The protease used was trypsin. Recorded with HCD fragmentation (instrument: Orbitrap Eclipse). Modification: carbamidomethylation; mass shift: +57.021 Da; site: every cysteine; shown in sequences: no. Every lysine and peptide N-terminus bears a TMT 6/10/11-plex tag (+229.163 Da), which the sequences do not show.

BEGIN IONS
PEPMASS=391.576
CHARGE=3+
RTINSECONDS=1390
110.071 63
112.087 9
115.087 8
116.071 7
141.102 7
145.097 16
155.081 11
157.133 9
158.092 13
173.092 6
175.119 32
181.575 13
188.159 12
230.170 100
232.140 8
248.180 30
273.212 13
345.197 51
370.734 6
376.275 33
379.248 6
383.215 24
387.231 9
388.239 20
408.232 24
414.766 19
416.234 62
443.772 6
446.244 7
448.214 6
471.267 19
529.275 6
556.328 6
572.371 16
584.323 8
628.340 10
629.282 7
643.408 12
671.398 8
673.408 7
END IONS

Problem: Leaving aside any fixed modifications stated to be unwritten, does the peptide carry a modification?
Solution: None to report.

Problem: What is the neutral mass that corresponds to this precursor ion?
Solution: M = (m/z − 1.00728) × 3 = 1171.706 Da.

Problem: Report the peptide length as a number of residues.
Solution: 7 residues.

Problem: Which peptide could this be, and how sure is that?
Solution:
1. DAPAGRK [95%]

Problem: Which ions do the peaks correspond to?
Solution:
- y1, 376.28
- y5++, 379.25
- y6++, 414.77
- b1, 345.20
- b2, 416.23
- b4, 584.32
- y3-NH3, 572.37
- y4-NH3, 643.41
- y5-NH3++, 370.73
- a2, 388.24
- a4, 556.33
- Imm-R-NH3, 112.09
- tag ion, 230.17

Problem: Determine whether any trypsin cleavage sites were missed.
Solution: Number missed: 1, directly after R6.

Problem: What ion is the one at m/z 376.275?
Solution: The signal at m/z 376.275 is annotated y1: the last residue (K), charge 1+.